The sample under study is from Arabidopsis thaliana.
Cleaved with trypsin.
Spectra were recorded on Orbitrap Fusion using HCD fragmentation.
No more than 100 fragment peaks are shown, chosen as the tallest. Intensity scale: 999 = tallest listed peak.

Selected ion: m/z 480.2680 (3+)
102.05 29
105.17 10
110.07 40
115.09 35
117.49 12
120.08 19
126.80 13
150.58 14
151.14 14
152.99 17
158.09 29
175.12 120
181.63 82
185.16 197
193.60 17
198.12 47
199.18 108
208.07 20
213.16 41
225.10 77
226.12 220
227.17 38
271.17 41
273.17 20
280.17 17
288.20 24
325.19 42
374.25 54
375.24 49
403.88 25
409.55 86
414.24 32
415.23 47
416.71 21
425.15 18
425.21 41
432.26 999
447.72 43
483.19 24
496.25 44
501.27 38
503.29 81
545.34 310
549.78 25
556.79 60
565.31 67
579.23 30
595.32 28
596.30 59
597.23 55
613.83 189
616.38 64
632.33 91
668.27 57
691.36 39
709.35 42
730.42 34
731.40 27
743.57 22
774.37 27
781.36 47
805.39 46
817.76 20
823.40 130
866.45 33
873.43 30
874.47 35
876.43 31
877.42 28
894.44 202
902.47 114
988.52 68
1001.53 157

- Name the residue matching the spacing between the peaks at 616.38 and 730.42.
  Gap 114.04: asparagine (N), residue mass 114.04.

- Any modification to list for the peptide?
  Modifications to report: none.

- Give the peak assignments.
  175.12 y1, 288.20 y2, 375.24 y3, 432.26 y4, 545.34 y5, 273.17 y5^2, 616.38 y6, 730.42 y7, 874.47 y9, 988.52 y10, 227.17 b2, 565.31 b5, 709.35 b7, 823.40 b8, 894.44 b9, 447.72 b9^2, 158.09 y1-NH3, 271.17 y2-NH3, 414.24 y4-H2O, 415.23 y4-NH3, 691.36 b7-H2O, 805.39 b8-H2O, 876.43 b9-H2O, 877.42 b9-NH3, 199.18 a2, 866.45 a9, 225.10 int SH, 110.07 imm(H)

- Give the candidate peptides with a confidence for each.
  LLSHNGSNAIGSLR
How sure: 0.90

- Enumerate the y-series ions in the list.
  y1, y2, y3, y4, y5, y6, y7, y9 and y10.

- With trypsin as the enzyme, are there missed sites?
  None.

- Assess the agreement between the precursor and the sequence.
  theoretical_mz=480.2636; error=+9.3 ppm.